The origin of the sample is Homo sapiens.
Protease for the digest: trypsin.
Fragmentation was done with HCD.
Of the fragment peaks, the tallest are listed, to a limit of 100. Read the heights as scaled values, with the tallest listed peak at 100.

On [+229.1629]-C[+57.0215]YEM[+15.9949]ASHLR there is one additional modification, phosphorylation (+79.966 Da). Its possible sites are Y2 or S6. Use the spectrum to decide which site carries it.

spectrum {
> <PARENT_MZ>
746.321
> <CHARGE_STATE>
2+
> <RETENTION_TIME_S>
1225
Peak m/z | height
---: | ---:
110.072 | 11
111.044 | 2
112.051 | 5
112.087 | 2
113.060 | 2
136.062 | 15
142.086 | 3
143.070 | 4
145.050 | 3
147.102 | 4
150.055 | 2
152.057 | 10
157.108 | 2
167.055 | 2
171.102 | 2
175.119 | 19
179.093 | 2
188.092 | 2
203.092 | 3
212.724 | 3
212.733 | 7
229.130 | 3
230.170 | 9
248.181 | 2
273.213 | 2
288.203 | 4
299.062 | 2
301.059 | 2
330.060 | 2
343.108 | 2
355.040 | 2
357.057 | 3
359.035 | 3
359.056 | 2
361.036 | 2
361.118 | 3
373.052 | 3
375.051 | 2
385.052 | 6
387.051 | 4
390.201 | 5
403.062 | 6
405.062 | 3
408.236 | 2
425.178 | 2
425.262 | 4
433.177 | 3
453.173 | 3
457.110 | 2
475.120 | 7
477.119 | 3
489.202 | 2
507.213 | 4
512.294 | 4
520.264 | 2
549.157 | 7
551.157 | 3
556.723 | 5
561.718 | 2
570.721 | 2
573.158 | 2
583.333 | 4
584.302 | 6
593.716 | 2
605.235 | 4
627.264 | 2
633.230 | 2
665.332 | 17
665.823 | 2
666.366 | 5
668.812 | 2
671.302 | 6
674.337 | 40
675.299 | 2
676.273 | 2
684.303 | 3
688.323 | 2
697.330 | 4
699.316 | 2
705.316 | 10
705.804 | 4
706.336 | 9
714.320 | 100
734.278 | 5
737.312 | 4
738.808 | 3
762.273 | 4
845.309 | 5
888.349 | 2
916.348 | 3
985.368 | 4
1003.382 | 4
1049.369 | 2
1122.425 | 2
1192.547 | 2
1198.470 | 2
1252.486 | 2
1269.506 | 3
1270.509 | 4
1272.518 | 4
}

Y2 bears the modification, and the peptide is [+229.1629]-C[+57.0215]Y[+79.9663]EM[+15.9949]ASHLR. Y2, not S6, is consistent with y4+ at 512.294, y5+ at 583.333 and b3+ at 762.273.

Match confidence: 99%
Annotation: 110.072 H immonium, 112.087 R-NH3 immonium, 157.108 y1-H2O+, 175.119 y1+, 230.170 intact tag, 288.203 y2+, 390.201 b1+, 408.236 y3-NH3+, 425.262 y3+, 512.294 y4+, 583.333 y5+, 593.716 b7-H2O++, 605.235 a2+, 633.230 b2+, 666.366 y6-CH4SO+, 697.330 p-H3PO4++, 714.320 p-CH4SO++, 734.278 a3+, 737.312 p-H2O++, 762.273 b3+, 845.309 b4-CH4SO+, 916.348 b5-CH4SO+, 1003.382 b6-CH4SO+, 1049.369 b6-H2O+